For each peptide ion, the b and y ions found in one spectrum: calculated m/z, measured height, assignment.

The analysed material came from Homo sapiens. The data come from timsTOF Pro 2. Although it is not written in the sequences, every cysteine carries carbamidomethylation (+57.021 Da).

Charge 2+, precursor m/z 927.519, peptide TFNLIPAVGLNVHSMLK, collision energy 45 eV
249.123 <31> b2
363.166 <100> b3
476.250 <65> b4
589.334 <22> b5
615.328 <18> y5
714.397 <13> y6
856.493 <14> b8
941.524 <7> y8
998.545 <13> y9
1097.614 <15> y10
1168.651 <16> y11
1265.703 <40> y12
1378.787 <7> y13

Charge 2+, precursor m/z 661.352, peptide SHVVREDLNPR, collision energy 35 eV
225.098 <23> b2
272.172 <22> y2
324.167 <32> b3
386.215 <27> y3
499.299 <100> y4
614.326 <6> y5
708.379 <7> b6
743.368 <23> y6
823.406 <24> b7
936.490 <39> b8
998.538 <16> y8
1050.533 <39> b9

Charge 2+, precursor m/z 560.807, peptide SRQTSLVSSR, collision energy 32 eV
244.140 <44> b2
349.183 <21> y3
448.251 <51> y4
473.247 <23> b4
560.279 <10> b5
561.336 <56> y5
648.367 <100> y6
673.363 <62> b6
749.415 <35> y7
772.431 <24> b7
859.463 <42> b8
877.474 <46> y8
946.495 <24> b9

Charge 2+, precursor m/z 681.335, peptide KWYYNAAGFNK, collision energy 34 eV
408.224 <49> y3
465.246 <60> y4
536.283 <24> y5
607.320 <89> y6
1047.489 <100> y9
1101.515 <53> b9
1233.569 <22> y10

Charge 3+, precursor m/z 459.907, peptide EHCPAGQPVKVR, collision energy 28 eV
267.109 <100> b2
402.282 <31> y3
427.764 <46> y8²⁺
501.351 <44> y4
524.192 <40> b4
598.404 <51> y5
652.251 <47> b6
783.484 <52> y7

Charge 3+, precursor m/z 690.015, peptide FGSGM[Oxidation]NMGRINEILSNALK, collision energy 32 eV
477.700 <100> b9²⁺
496.186 <87> b5
645.393 <56> y6
758.477 <50> y7
786.930 <96> y14²⁺
887.520 <62> y8
932.474 <25> y17²⁺
960.985 <19> y18²⁺

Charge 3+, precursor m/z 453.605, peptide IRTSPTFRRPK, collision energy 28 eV
244.166 <68> y2
270.192 <43> b2
278.166 <19> b5²⁺
278.688 <50> y4²⁺
352.222 <36> y5²⁺
371.240 <12> b3
451.272 <39> y7²⁺
458.272 <82> b4
480.275 <87> b8²⁺
494.788 <67> y8²⁺
545.312 <64> y9²⁺
555.325 <32> b5
558.325 <100> b9²⁺
606.852 <54> b10²⁺
623.362 <56> y10²⁺
656.373 <74> b6
703.436 <45> y5
803.441 <49> b7
804.484 <26> y6
988.569 <31> y8

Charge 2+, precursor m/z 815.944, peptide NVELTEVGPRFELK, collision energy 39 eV
214.119 <100> b2
260.197 <43> y2
343.161 <94> b3
456.245 <25> b4
536.308 <42> y4
686.336 <51> b6
785.404 <21> b7
789.462 <62> y6
846.483 <79> y7
945.552 <21> y8
1074.594 <21> y9
1175.642 <49> y10
1288.726 <42> y11
1371.690 <19> b12
1417.769 <42> y12
1484.774 <19> b13

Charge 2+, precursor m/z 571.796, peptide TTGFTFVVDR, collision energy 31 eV
290.146 <73> y2
389.214 <68> y3
488.283 <53> y4
635.351 <77> y5
736.399 <65> y6
883.467 <15> y7
940.489 <100> y8
1041.536 <65> y9

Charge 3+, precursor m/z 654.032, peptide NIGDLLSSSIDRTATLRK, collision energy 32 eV
400.183 <17> b4
626.351 <14> b6
667.873 <83> y12²⁺
724.415 <100> y13²⁺
780.957 <73> y14²⁺
866.981 <75> y16²⁺

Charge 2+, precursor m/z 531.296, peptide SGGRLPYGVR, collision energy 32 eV
331.209 <51> y3
358.183 <52> b4
471.267 <65> b5
494.272 <15> y4
591.325 <99> y5
704.409 <31> y6
731.383 <43> b7
788.405 <100> b8
860.510 <13> y7
887.473 <83> b9